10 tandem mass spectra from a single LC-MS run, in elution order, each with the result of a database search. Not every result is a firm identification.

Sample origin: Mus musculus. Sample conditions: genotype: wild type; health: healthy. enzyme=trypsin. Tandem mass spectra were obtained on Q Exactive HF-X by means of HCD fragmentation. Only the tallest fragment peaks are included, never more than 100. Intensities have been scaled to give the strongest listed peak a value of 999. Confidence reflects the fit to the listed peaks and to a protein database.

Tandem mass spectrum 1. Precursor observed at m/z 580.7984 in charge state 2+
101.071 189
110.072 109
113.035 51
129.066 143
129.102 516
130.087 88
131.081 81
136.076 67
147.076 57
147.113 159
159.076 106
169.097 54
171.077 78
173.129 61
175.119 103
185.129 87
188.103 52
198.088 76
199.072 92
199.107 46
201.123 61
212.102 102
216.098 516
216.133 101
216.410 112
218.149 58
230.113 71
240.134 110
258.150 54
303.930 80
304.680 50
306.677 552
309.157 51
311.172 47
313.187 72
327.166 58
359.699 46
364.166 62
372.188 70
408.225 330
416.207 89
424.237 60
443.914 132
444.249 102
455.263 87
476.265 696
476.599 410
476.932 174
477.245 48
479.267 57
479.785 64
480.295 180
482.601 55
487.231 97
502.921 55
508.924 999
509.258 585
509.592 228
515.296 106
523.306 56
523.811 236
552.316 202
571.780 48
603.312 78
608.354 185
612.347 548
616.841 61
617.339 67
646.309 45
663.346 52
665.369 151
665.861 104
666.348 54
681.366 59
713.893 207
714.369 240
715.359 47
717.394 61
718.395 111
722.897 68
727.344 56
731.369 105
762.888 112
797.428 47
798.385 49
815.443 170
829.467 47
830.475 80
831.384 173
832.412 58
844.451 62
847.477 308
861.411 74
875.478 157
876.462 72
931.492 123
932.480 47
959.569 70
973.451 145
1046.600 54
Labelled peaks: imm. Q (101.071), y1-H2O (129.102), y1-NH3 (130.087), a2 (131.081), y1 (147.113), b2 (159.076), b3-H2O (212.102), b3 (230.113), y5 (603.312), y6 (731.369), y7 (844.451), y8 (931.492)
Match: ASASLQNDLNK, 0.90

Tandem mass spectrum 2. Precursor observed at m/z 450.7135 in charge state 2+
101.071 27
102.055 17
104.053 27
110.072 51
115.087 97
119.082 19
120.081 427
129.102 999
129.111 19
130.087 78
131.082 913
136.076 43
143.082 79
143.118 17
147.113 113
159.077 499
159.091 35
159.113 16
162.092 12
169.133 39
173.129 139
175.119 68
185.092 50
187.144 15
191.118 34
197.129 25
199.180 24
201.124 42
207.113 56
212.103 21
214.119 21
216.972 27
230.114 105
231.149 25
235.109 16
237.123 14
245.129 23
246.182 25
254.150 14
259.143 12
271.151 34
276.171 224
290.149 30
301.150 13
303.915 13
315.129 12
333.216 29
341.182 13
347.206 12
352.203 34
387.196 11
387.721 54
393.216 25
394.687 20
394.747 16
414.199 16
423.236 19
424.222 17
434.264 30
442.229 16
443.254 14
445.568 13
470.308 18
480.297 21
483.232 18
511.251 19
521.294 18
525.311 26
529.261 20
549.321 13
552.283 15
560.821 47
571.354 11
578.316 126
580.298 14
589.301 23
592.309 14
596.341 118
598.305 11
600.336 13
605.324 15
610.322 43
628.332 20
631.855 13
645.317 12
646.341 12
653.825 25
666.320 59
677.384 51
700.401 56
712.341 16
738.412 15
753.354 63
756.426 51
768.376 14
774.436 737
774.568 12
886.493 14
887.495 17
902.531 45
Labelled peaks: imm. E (102.055), imm. F (120.081), y1 (175.119), a2 (207.113), b2 (235.109), y3 (423.236), y4 (552.283), y5 (666.320), y6 (753.354)
Match: FSNETFR, 0.85
Apparently also in the isolation window: SAAAFKPVGSTSVK, charge 3, m/z 450.59; its peaks: y1 (147.113), b2 (159.077), b3 (230.114), y2 (246.182), b4 (301.150), y3 (333.216), y4 (434.264), y5 (521.294), y6 (578.316), y7 (677.384), y8 (774.436), y9 (902.531)

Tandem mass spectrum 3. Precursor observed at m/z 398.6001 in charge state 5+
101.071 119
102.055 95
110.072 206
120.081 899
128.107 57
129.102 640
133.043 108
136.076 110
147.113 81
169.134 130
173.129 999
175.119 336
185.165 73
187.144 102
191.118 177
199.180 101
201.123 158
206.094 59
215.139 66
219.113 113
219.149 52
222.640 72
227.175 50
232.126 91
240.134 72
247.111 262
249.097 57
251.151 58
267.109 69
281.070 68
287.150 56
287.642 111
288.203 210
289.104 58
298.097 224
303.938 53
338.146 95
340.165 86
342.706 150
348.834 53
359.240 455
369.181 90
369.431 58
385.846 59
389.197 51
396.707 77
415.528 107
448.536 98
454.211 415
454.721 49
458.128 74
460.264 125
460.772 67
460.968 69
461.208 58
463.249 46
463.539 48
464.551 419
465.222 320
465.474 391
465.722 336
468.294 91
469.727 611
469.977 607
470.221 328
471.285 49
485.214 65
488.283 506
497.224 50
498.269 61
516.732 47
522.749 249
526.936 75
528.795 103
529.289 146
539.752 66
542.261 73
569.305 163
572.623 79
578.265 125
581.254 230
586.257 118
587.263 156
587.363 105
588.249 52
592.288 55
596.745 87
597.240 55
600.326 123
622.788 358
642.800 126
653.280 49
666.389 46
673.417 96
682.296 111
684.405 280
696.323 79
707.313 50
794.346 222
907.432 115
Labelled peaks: imm. E (102.055), imm. H (110.072), imm. F (120.081), imm. C(cam) (133.043), y1 (175.119), b3^2+ (206.094), y2 (288.203), y6^2+ (342.706), y3 (359.240), int. C[Carbamidomethyl]HC[Carbamidomethyl] (458.128), y4 (488.283), y13^3+ (526.936), y14^3+ (572.623), y6-H2O (666.389), y6 (684.405)
Match: IC[Carbamidomethyl]HC[Carbamidomethyl]FSKDEKPVEAIR, 0.99
Apparently also in the isolation window: TVFAEHISDEC[Carbamidomethyl]KR, charge 4, m/z 398.69; its peaks: b2 (201.123), y4 (592.288), y5 (707.313), y6 (794.346), y7 (907.432)

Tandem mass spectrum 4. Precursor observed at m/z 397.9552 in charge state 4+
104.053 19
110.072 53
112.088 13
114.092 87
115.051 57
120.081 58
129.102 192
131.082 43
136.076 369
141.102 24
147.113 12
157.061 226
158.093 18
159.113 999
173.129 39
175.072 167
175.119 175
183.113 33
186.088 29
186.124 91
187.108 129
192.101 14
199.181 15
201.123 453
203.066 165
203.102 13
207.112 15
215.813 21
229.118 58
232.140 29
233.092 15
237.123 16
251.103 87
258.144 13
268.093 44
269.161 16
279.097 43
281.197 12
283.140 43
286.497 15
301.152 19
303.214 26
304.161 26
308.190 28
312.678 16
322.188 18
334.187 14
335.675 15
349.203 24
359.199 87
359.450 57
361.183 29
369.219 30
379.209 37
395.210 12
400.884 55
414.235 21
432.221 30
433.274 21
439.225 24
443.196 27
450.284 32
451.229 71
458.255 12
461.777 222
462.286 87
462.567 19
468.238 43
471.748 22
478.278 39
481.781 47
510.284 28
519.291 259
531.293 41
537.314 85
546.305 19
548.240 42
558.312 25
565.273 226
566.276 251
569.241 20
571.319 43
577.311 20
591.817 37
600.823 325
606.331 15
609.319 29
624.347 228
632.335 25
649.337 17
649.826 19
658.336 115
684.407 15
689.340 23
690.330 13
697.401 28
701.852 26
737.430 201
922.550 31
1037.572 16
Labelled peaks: imm. R-NH3 (112.088), imm. F (120.081), imm. Y (136.076), int. SS-H2O (157.061), y1-NH3 (158.093), a2 (159.113), int. LS-CO (173.129), int. SS (175.072), y1 (175.119), int. LS-H2O (183.113), int. GK (186.124), b2 (187.108), int. LS (201.123), int. SD (203.066), int. DY-CO (251.103), y4^2+ (269.161), int. DY (279.097), int. DGK (301.152), y2 (303.214), y5-NH3^2+ (304.161), y8^3+ (308.190), y5^2+ (312.678), y6^2+ (369.219), y10^3+ (400.884), int. DGKL (414.235), y11^3+ (439.225), y3 (450.284), y8^2+ (461.777), y12^3+ (468.238), y9-H2O^2+ (510.284), y9^2+ (519.291), y4 (537.314), y10-H2O^2+ (591.817), y10^2+ (600.823), y5-H2O (606.331), y5 (624.347), y11-H2O^2+ (649.337), y11-NH3^2+ (649.826), y11^2+ (658.336), y12^2+ (701.852), y6 (737.430), y8 (922.550), y9 (1037.572)
Match: SVSDYDGKLSSFKR, 0.99

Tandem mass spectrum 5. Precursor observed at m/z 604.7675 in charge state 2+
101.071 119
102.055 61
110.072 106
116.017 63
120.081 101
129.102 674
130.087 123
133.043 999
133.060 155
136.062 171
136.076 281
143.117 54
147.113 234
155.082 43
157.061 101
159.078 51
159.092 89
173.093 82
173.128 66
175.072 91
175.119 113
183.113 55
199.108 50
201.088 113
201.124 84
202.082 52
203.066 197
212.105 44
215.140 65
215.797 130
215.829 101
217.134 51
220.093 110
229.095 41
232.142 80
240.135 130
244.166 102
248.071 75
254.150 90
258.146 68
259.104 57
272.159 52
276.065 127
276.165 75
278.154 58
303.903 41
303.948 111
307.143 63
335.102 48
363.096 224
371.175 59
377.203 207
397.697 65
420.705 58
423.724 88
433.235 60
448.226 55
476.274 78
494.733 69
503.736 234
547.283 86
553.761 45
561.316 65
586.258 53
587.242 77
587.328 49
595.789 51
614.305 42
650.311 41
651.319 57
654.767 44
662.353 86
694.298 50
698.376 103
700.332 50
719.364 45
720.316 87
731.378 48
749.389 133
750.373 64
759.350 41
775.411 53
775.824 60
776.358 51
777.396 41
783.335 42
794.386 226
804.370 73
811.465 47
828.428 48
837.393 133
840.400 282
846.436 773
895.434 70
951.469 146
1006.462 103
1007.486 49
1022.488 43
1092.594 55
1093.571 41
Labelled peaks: imm. E (102.055), y1-H2O (129.102), y1-NH3 (130.087), imm. C(cam) (133.043), y1 (147.113), imm. W (159.092), a2 (175.072), b2 (203.066), y2-H2O (258.146), a3 (335.102), b3 (363.096), int. PSW (371.175), y3 (377.203), y7^2+ (423.724), y4 (476.274), y8-H2O^2+ (494.733), y8^2+ (503.736), y5 (662.353), int. PSWVTE (700.332), y6-H2O (731.378), y6 (749.389), y7-H2O (828.428), y7 (846.436), y8 (1006.462)
Match: SDC[Carbamidomethyl]PSWVTEK, 0.99

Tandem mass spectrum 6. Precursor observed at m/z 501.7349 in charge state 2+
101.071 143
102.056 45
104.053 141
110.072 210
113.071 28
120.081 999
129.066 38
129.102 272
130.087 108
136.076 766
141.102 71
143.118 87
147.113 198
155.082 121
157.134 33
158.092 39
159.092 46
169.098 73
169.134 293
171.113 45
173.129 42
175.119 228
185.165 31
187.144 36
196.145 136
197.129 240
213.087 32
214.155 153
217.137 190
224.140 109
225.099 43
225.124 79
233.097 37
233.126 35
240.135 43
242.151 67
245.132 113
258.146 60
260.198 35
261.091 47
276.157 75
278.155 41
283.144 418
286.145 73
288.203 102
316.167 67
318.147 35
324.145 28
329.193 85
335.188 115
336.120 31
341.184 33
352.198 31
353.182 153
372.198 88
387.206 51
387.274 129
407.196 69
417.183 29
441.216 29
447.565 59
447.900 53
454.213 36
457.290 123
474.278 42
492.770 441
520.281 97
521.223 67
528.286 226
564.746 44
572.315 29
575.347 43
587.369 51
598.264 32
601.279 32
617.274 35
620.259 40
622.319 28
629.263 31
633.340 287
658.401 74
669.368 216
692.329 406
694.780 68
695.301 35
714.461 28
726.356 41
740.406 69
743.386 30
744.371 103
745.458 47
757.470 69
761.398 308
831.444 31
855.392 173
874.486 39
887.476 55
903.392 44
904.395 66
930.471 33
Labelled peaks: imm. E (102.056), imm. M (104.053), imm. F (120.081), y1-H2O (129.102), y1-NH3 (130.087), imm. Y (136.076), y1 (147.113), y2-H2O (258.146), y2 (276.157), a2 (283.144), int. YGD (336.120), y3 (407.196), int. GDLM (417.183), y4 (520.281), y6 (692.329), y7 (855.392)
Match: FYGDLMEK, 0.99
Apparently also in the isolation window: YPGMPAFAPDKPGR, charge 3, m/z 501.92; its peaks: y1 (175.119), b3 (318.147), y3 (329.193), y4 (457.290), y5 (572.315), b6 (617.274), y6 (669.368), y7 (740.406), y8 (887.476)

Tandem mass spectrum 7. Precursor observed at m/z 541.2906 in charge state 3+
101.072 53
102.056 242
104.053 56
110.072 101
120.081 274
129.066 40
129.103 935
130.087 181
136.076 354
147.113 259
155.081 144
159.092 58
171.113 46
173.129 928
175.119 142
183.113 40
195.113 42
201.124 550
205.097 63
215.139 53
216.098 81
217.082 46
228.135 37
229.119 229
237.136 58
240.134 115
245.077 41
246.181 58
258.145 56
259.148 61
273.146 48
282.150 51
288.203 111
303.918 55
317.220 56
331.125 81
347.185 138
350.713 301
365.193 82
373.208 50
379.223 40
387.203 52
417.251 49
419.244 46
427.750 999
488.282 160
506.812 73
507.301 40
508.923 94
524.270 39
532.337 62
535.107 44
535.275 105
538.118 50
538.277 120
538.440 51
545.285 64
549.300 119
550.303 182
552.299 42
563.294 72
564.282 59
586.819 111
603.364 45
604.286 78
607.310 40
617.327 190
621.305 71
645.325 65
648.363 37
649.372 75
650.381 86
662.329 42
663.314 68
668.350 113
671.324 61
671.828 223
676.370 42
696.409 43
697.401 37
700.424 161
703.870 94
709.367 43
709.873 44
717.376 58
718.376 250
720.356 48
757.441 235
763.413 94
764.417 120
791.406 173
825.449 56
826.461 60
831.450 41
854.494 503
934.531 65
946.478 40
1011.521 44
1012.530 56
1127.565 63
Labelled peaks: imm. Q (101.072), imm. E (102.056), imm. H (110.072), y1 (175.119), b2 (237.136), b5-H2O^2+ (273.146), b5^2+ (282.150), y2 (288.203), b3-H2O (347.185), b3 (365.193), b7-H2O^2+ (387.203), y3 (417.251), y4 (488.282), b5-H2O (545.285), b5 (563.294), y5 (617.327), b6 (676.370), y6 (718.376), a7 (763.413), b7 (791.406), y7 (831.450), y8 (946.478)
Match: HVQPTLDLTEAELR, 0.90
Apparently also in the isolation window: VEPGPALMLR, charge 2, m/z 541.80; its peaks: b2 (229.119), y3 (419.244), y5 (603.364), y7 (757.441), y8 (854.494)

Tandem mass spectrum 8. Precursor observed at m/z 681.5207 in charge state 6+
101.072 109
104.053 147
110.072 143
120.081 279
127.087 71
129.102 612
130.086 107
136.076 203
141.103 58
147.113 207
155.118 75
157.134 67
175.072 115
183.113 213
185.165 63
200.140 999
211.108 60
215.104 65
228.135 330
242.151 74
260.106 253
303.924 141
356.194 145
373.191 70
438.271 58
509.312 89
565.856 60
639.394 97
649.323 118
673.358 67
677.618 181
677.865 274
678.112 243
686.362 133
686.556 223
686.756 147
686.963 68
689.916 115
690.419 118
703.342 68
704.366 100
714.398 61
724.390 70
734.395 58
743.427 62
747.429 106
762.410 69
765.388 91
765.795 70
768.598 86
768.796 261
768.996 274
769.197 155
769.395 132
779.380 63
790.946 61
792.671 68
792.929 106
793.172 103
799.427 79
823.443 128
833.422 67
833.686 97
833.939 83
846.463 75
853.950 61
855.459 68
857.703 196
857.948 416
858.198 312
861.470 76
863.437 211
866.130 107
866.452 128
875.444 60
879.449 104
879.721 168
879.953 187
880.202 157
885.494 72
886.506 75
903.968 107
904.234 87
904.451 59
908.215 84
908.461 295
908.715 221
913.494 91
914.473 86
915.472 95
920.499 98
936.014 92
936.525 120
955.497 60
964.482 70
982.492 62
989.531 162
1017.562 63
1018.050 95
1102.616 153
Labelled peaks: imm. Q (101.072), imm. H (110.072), imm. F (120.081), y1-H2O (129.102), y1-NH3 (130.086), imm. Y (136.076), y1 (147.113), a2 (200.140), b2-NH3 (211.108), b2 (228.135), b3 (356.194), y3 (438.271), y4 (509.312), y10^2+ (565.856), y11^2+ (639.394), y12^2+ (689.916), y12^2+ 13C (690.419), y18^3+ (724.390), y13^2+ (747.429), y15^2+ (885.494), y16^2+ (936.014), y17^2+ (1017.562)
Match: NIQVDSPYDISRAPDELHYTYLDTFGRPVIVAYKK, 0.90

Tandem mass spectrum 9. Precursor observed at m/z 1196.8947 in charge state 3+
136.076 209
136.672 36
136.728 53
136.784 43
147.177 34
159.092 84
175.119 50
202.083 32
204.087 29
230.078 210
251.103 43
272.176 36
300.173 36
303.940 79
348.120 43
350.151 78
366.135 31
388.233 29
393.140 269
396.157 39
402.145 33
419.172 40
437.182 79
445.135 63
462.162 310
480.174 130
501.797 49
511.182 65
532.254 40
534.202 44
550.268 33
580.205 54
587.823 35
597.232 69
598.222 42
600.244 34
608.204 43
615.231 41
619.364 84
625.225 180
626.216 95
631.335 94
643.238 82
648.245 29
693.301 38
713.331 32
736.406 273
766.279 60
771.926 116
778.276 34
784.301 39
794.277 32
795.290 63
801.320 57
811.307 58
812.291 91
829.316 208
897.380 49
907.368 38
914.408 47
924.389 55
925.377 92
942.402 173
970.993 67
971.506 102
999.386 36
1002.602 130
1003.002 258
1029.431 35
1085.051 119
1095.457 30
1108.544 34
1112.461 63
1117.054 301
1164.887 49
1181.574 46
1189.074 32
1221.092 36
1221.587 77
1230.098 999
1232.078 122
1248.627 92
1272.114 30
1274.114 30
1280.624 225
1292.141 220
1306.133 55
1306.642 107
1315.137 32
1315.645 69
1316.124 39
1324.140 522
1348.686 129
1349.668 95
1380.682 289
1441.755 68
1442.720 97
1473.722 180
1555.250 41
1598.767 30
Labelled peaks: imm. Y (136.076), imm. W (159.092), y1 (175.119), a2 (202.083), b2 (230.078), int. YS (251.103), int. WL-CO (272.176), int. WL (300.173), int. YW (350.151), y6^2+ (388.233), b3 (393.140), int. SYW-H2O (419.172), int. SYW (437.182), b4-H2O (462.162), b4 (480.174), y8^2+ (501.797), int. SYWL (550.268), y10^2+ (587.823), int. YSYW (600.244), b5-H2O (625.225), b5-NH3 (626.216), y11^2+ (631.335), b5 (643.238), y13^2+ (736.406), y14^2+ (771.926), a6 (801.320), b6-H2O (811.307), b6-NH3 (812.291), b6 (829.316), a7 (914.408), b7-H2O (924.389), b7-NH3 (925.377), b7 (942.402), y18^2+ (1003.002), b8 (1029.431), y20-CH4SO^2+ (1085.051), y20-NH3^2+ (1108.544), b9-H2O (1112.461), y20^2+ (1117.054), y21^2+ (1181.574), y22-H2O^2+ (1221.092), y22-NH3^2+ (1221.587), y22^2+ (1230.098), y23-CH4SO^2+ (1248.627), y23-NH3^2+ (1272.114), y23^2+ (1280.624), y24-CH4SO^2+ (1292.141), y24-H2O^2+ (1315.137), y24-H2O^2+ 13C (1315.645), y24^2+ (1324.140), y25-CH4SO^2+ (1348.686), y25^2+ (1380.682), y26^2+ (1473.722), y27^2+ (1555.250), y28^2+ (1598.767)
Match: NDYSYWLSTPEPMPM[Oxidation]SMAPISGDNIRPFISR, 0.50 / NDYSYWLSTPEPMPMSM[Oxidation]APISGDNIRPFISR, 0.45
The peaks do not settle the modification site.

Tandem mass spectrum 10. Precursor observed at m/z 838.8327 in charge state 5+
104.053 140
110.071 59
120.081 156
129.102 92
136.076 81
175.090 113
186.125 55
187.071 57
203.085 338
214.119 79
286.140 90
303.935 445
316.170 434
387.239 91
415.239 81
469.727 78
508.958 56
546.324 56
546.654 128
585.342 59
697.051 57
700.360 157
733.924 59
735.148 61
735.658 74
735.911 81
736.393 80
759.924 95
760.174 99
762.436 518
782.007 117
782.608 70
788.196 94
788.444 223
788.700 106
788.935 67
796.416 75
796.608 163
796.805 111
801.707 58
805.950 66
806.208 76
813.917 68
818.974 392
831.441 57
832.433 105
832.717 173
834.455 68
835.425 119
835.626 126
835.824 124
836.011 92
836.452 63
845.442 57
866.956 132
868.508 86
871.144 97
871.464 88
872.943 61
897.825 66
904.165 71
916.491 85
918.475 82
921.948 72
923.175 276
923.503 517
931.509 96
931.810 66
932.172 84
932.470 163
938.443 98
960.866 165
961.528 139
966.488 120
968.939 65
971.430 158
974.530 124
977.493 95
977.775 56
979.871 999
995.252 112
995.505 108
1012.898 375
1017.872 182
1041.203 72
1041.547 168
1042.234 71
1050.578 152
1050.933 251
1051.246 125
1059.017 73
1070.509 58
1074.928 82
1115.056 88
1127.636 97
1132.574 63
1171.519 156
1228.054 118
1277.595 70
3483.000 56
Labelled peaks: imm. M (104.053), imm. H (110.071), imm. Y (136.076), a2 (186.125), b2 (214.119), int. LMA (316.170), b9^2+ (469.727), y15^3+ (546.324), y13^2+ (733.924), y14^2+ (762.436), y15^2+ (818.974), prec-NH3^5+ (835.425), prec-NH3^5+ 13C (835.626), prec-NH3^5+ 13C2 (835.824), y16^2+ (868.508), y24^3+ (897.825), y25^3+ (931.509), b9 (938.443), y26^3+ (974.530), y28^3+ (1041.203), y28^3+ 13C (1041.547), b21^2+ (1171.519), b22^2+ (1228.054), b23^2+ (1277.595)
Match: NVAHNSLMAMAEETGEHLYWGLVLGSQDKVVLRPTAPR, 0.90